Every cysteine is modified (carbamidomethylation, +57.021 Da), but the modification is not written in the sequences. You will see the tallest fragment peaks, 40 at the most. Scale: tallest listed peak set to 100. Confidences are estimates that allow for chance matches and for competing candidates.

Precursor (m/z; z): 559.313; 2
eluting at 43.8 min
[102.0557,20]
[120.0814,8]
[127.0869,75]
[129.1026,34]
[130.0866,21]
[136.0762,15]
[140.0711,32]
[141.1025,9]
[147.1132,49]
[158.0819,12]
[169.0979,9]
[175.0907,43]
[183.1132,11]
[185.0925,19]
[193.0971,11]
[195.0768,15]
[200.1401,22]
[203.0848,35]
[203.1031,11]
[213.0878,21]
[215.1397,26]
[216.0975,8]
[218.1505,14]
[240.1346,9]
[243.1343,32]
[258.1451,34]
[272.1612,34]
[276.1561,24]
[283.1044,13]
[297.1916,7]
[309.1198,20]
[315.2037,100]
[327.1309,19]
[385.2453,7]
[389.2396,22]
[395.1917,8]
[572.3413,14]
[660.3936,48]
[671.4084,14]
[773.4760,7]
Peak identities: 102.0557 = a1, 129.1026 = y1-18, 130.0866 = y1-17, 147.1132 = y1, 203.1031 = a2, 213.0878 = b2-18, 258.1451 = y2-18, 272.1612 = internal-ITG, 276.1561 = y2, 327.1309 = b3-18, 385.2453 = internal-ITGL, 389.2396 = y3, 660.3936 = y6, 773.4760 = y7
Possible identities:
  ETNITGLIEK, probability 99%
PTMs: none | Intensity explained: 38% | Bond coverage: 5 of 9 | From protein: Uncharacterized protein (HMPREF9195_02368, A0AA87TFG2) | Precursor neutral mass: 1116.611 Da

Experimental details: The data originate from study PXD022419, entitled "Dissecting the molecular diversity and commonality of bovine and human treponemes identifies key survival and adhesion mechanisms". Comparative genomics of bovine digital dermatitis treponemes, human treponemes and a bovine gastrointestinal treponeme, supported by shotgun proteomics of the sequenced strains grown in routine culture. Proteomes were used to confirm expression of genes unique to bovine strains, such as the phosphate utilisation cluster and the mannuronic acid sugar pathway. Conditions of this sample: material: cell pellet. The enzyme used for digestion was trypsin. MS/MS acquired on Q Exactive.